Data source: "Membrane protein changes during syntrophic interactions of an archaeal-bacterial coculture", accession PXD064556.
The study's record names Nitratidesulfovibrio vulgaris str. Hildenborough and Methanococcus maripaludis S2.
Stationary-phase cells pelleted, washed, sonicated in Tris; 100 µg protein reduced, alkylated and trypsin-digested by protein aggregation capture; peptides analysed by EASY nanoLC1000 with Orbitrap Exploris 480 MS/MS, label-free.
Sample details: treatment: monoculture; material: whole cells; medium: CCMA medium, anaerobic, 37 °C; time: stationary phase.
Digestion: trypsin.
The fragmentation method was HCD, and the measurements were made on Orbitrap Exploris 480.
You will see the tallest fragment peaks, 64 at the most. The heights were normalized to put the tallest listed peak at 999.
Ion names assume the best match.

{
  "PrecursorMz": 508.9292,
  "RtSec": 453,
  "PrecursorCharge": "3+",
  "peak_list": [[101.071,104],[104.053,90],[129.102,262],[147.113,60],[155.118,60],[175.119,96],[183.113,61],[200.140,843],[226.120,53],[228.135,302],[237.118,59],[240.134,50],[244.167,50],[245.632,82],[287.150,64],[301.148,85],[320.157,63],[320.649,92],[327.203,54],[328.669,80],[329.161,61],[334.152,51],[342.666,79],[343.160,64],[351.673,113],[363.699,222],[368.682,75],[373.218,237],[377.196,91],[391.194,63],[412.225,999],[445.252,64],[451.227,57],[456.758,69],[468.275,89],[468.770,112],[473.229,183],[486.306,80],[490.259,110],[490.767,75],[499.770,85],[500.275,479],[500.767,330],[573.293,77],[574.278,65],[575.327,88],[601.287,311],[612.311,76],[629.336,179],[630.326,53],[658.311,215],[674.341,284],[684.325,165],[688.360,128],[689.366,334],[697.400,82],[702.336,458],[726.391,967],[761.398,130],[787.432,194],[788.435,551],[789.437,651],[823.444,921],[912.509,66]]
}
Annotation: 175.119 [y(1)+ +R], 373.218 [y(3)+ +PT], 629.336 [y(5)+ +QQ], 726.391 [y(6)+ +P], 363.699 [y(6)++], 823.444 [y(7)+ +P], 412.225 [y(7)++], 473.229 [b(4)+], 237.118 [b(4)++], 601.287 [b(5)+ +Q], 301.148 [b(5)++], 702.336 [b(6)+ +T], 351.673 [b(6)++], 612.311 [y(5)-NH3+], 688.360 [y(12)-H2O++], 684.325 [b(6)-H2O+], 342.666 [b(6)-H2O++], 343.160 [b(6)-NH3++], 391.194 [b(7)-H2O++], 573.293 [a(5)+], 674.341 [a(6)+], 226.120 [int PQ], 451.227 [int PPQQ], 101.071 [immonium Q], 104.053 [immonium M]
ID: MRGQQTPPQQPTR (confident, 99%)
Mods: none
Formula: C62H105N23O20S
Mass error: +2.0 ppm
Intensity explained: 49%
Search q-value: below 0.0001
Protein: Translation initiation factor 1A (eif1a, Q6LZM1)
Protein positions: 1-13
Taxon: Methanococcus maripaludis
Observed mass: 1523.766 Da